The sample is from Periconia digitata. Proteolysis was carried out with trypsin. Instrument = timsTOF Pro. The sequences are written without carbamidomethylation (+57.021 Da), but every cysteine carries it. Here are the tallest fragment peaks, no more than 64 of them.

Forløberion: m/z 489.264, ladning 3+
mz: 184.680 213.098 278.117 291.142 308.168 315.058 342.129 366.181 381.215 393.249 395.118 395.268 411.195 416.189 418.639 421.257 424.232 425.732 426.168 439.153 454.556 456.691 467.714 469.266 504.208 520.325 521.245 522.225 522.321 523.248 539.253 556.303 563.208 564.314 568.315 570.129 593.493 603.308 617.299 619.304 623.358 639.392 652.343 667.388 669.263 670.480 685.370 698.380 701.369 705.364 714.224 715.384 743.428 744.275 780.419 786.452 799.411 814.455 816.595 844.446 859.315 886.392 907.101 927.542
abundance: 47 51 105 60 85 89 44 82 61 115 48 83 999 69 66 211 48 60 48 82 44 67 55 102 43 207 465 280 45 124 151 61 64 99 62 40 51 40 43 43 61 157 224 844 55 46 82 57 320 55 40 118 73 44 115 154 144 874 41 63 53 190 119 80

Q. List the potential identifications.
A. IHAVVFFIQPTGH (confidence 99%)

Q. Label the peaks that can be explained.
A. y4 = 411.20; b7 = 814.46; b6 = 667.39; y5-H2O = 521.25; y5-NH3 = 522.23; y6 = 652.34; b4 = 421.26; b5 = 520.33; a6 = 639.39; y5 = 539.25; y7 = 799.41; b8 = 927.54; b10-NH3++ = 568.32; y2 = 213.10

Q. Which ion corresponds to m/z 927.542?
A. m/z 927.542 is labelled b8, which refers to the first 8 residues (IHAVVFFI), charge 1+.

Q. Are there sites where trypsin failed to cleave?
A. None present.

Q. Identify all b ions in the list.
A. b4, b5, b6, b7 and b8.

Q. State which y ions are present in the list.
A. y2, y4, y5, y6 and y7.